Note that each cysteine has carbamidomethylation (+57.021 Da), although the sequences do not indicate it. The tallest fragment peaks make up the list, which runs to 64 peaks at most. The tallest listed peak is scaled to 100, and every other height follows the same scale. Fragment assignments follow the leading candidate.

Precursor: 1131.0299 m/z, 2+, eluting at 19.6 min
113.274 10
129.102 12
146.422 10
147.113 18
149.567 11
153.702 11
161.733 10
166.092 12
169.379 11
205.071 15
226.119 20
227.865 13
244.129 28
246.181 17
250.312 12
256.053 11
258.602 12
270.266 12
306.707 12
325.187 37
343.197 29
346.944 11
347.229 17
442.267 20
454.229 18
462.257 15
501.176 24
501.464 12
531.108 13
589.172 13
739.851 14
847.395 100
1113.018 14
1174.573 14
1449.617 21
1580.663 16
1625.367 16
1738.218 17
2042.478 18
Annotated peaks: 129.102 = y1-H2O, 147.113 = y1, 226.119 = b2-H2O, 244.129 = b2, 246.181 = y2, 325.187 = b3-H2O, 343.197 = b3, 347.229 = y3, 442.267 = b4, 462.257 = y4, 501.176 = int(PCQD), 847.395 = y7, 1449.617 = y12
Candidate peptides:
- DKVVQLEANCQEPCQDTVK, probability 0.99
Mods: only the fixed ones | Cleavages seen: 9 of 18 | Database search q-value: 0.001 | Observed mass: 2260.045 Da

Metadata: Proteolytic enzyme: trypsin. Tandem mass spectra were obtained on Q Exactive.